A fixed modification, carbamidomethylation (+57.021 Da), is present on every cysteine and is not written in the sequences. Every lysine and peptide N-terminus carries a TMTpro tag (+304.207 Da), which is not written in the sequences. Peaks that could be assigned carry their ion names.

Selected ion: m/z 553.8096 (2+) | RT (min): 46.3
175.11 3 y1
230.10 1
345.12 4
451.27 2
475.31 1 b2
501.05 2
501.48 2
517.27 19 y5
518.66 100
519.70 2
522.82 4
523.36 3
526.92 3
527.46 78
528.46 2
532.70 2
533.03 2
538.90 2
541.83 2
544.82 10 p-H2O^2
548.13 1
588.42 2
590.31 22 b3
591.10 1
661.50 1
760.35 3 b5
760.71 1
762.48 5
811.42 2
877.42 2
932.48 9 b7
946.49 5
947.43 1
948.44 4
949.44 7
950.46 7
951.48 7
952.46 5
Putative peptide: GLDAVGDR
Match confidence: good, 95%
Modifications: only the fixed ones | Error: -0.5 ppm | Backbone bonds with an ion: 4 of 7

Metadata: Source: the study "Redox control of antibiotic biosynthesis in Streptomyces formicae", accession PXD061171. Species of origin: Streptomyces formicae. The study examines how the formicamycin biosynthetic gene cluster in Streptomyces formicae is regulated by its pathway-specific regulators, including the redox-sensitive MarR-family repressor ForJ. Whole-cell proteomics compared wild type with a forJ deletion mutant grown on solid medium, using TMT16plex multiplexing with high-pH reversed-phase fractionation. Sample conditions: material: whole-cell biomass; medium: SFM agar; time: 5 days growth. Protein cleavage by trypsin. Tandem mass spectra were obtained on Orbitrap Eclipse by means of CID fragmentation. Expect fragment mass errors of up to 0.5 m/z.